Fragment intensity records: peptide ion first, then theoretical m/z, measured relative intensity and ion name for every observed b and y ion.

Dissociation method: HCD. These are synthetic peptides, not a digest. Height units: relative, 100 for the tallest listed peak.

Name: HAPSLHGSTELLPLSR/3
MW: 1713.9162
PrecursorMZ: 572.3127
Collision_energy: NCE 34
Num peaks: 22
175.119 59 y1
209.103 100 b2
236.648 7 y4++
262.151 6 y2
322.169 25 b6++
350.680 16 b7++
472.288 84 y4
506.272 26 b5
509.241 38 b10++
565.783 7 b11++
585.372 22 y5
605.333 42 y11++
661.875 6 y12++
670.852 5 b13++
698.456 25 y6
700.353 23 b7
753.917 22 y14++
827.499 19 y7
928.546 29 y8
1015.578 20 y9
1072.600 77 y10
1209.659 12 y11

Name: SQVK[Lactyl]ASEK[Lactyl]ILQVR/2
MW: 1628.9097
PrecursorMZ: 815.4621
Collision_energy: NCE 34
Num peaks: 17
175.119 19 y1
216.098 77 b2
274.187 10 y2
315.166 20 b3
402.246 18 y3
515.282 8 b4
515.330 21 y4
586.320 3 b5
628.414 13 y5
658.383 2 y10++
828.530 18 y6
957.573 16 y7
1044.605 67 y8
1115.642 100 y9
1228.678 2 b10
1315.758 60 y10
1414.826 27 y11

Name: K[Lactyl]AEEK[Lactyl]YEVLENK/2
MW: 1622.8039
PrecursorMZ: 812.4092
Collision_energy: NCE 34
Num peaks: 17
147.113 53 y1
261.156 82 y2
272.160 87 b2
390.198 52 y3
401.203 100 b3
503.282 92 y4
530.246 40 b4
602.351 50 y5
712.351 21 y11++
731.393 48 y6
893.425 9 b6
894.457 62 y7
1022.468 21 b7
1094.573 26 y8
1223.615 22 y9
1352.658 50 y10
1423.695 33 y11

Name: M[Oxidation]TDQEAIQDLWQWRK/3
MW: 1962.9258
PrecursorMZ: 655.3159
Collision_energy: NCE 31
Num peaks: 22
147.113 100 y1
249.090 24 b2
364.117 2 b3
458.761 6 y6++
489.293 8 y3
492.176 6 b4
516.275 5 y7++
580.304 12 y8++
617.352 11 y4
621.218 5 b5
636.846 25 y9++
672.365 16 y10++
692.256 8 b6
736.886 31 y11++
800.915 15 y12++
803.431 16 y5
805.340 1 b7
858.429 21 y13++
916.515 17 y6
1031.542 3 y7
1159.601 23 y8
1272.685 5 y9

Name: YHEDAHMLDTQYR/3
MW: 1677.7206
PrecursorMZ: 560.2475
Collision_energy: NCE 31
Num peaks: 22
175.119 100 y1
301.130 27 b2
338.182 4 y2
377.151 27 b6++
398.203 1 y6++
442.671 4 b7++
466.241 5 y3
499.213 2 b8++
532.253 7 y8++
545.199 13 b4
556.727 2 b9++
567.289 17 y4
567.772 1 y9++
616.236 8 b5
625.285 5 y10++
682.315 14 y5
689.806 28 y11++
753.295 2 b6
758.336 5 y12++
795.400 32 y6
926.440 27 y7
1063.499 5 y8

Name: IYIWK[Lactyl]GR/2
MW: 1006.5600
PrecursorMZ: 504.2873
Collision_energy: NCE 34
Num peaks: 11
175.119 6 y1
232.140 6 y2
277.155 29 b2
309.672 3 y4++
366.214 2 y5++
390.239 1 b3
432.257 19 y3
576.318 1 b4
618.336 70 y4
731.420 100 y5
894.483 38 y6

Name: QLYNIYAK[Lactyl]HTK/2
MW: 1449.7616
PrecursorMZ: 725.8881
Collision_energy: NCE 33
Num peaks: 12
147.113 25 y1
242.150 40 b2
248.160 15 y2
385.219 46 y3
405.213 24 b3
585.336 27 y4
656.373 47 y5
819.436 100 y6
932.520 31 y7
1046.563 49 y8
1209.626 52 y9
1322.710 7 y10

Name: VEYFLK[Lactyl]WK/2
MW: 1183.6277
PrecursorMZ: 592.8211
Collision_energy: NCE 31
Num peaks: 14
147.113 15 y1
229.118 100 b2
323.700 1 y4++
333.192 38 y2
392.182 9 b3
397.234 2 y5++
478.766 2 y6++
533.308 45 y3
539.250 2 b4
646.392 54 y4
793.461 43 y5
956.524 62 y6
1038.530 1 b7
1085.567 17 y7

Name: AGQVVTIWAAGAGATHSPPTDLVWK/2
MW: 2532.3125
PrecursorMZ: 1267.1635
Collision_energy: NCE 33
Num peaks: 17
147.113 6 y1
257.124 49 b3
333.192 25 y2
356.193 38 b4
455.261 13 b5
545.345 12 y4
926.509 7 b9
955.525 100 y8
997.547 9 b10
1042.557 21 y9
1179.616 8 y10
1280.663 7 y11
1408.722 14 y13
1536.781 24 y15
1607.818 24 y16
1678.855 25 y17
1864.934 21 y18

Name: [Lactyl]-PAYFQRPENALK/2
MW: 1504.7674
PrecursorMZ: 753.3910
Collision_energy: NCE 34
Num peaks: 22
147.113 83 y1
170.081 85 b1
241.118 99 b2
260.197 48 y2
331.234 15 y3
404.182 62 b3
445.277 13 y4
551.250 18 b4
551.804 9 y9++
623.796 12 b10++
633.336 22 y10++
671.372 23 y6
827.473 19 y7
835.410 43 b6
955.532 35 y8
1061.505 34 b8
1102.600 78 y9
1175.548 43 b9
1246.585 100 b10
1265.664 45 y10
1336.701 36 y11
1359.669 50 b11

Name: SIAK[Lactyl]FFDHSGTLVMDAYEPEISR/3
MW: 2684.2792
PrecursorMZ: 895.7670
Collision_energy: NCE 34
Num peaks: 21
175.119 35 y1
201.123 25 b2
262.151 10 y2
272.160 20 b3
301.169 4 y5++
375.235 15 y3
472.277 10 b4
601.330 100 y5
632.304 5 b11++
730.373 25 y6
893.436 47 y7
964.473 42 y8
1079.500 48 y9
1105.531 8 b9
1162.553 7 b10
1210.541 40 y10
1263.600 22 b11
1309.609 15 y11
1376.684 28 b12
1475.753 8 b13
1523.741 6 y13

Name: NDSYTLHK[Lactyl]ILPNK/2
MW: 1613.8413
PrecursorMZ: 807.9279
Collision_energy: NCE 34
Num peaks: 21
147.113 20 y1
230.077 33 b2
261.156 22 y2
317.109 9 b3
358.208 100 y3
461.279 4 y7++
471.293 23 y4
568.345 5 y9++
584.377 5 y5
649.877 3 y10++
693.393 5 y11++
784.493 13 y6
831.363 17 b7
921.552 17 y7
1031.479 37 b8
1034.636 12 y8
1135.683 12 y9
1144.563 47 b9
1257.647 31 b10
1298.747 4 y10
1385.779 5 y11